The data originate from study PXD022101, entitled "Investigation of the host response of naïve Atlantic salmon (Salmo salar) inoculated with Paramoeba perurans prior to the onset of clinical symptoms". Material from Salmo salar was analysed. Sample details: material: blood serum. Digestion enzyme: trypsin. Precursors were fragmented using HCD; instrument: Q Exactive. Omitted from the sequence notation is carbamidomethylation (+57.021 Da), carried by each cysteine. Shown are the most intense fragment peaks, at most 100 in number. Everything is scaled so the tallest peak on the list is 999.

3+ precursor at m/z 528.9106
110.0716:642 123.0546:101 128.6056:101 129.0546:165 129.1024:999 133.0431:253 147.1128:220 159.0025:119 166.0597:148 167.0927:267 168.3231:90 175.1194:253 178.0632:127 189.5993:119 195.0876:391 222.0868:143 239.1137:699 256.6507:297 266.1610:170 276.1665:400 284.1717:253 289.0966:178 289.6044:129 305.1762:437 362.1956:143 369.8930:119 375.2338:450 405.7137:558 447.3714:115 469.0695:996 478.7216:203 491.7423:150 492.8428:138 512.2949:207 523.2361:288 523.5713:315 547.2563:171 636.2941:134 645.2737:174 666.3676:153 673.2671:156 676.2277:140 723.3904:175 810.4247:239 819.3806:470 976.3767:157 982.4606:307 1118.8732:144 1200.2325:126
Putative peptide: KDACQGDSGGPHVTR
Confidence: 0.99
Not ruled out: n/a
Mods: only the fixed ones | Molecular formula: C62H101N23O24S | Error: -0.7 ppm | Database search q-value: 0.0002 | Protein: coagulation factor Xa (f10, A0A1S3MXE9) | Residues: 414-428
Matched peaks: y1+ at 175.12 | y2+ at 276.17 | y3+ at 375.23 | y4+ at 512.29 | y4++ at 256.65 | y5++ at 305.18 | y6+ at 666.37 | y7+ at 723.39 | y7++ at 362.20 | y8+ at 810.42 | y8++ at 405.71 | y10+ at 982.46 | y10++ at 491.74 | b10+ at 976.38 | y11-NH3++ at 547.26 | precursor-NH3+++ at 523.24 | imm(H) at 110.07 | imm(C(cam)) at 133.04 | precursor-NH3+++ isotope at 523.57